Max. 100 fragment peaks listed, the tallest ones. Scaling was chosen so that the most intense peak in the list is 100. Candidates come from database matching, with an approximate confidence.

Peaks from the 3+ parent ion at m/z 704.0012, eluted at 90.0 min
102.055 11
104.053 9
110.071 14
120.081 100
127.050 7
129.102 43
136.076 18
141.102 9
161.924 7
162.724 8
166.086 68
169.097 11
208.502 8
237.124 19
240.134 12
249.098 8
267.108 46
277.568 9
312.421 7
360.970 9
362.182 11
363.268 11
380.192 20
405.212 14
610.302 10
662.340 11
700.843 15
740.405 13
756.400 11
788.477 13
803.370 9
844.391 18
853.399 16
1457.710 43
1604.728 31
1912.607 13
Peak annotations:
  166.09 y1 +F
  237.12 y2 +A
  405.21 y4 +PA
  267.11 b2 +EH
  380.19 b3 +L
  700.84 b12(2+)
  1457.71 b13 +G
  1604.73 b14 +M(ox)
  853.40 b15(2+) +T
  249.10 b2-H2O
  362.18 b3-H2O
  844.39 b15-H2O(2+)
  102.06 a1
  141.10 int(PA-CO)
  169.10 int(PA)
  240.13 int(PAA)
  104.05 immonium M
  110.07 immonium H
  120.08 immonium F
Putative IDs:
- EHLSTEDFTRALGM(ox)TPAAF - 0.90
Modifications: oxidation on M14 | Theoretical neutral mass: 2108.9837 Da | Matched intensity: 70% | Cleavages seen: 8 of 18 | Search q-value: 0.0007 | Protein match: Villin-1 (Vil1, Q62468) | Species: Mus musculus | Measured neutral mass: 2108.982 Da

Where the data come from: Sample: Mus musculus. Keep in mind that nobody digested this sample with a protease before measuring it. The instrument in this experiment was Q Exactive.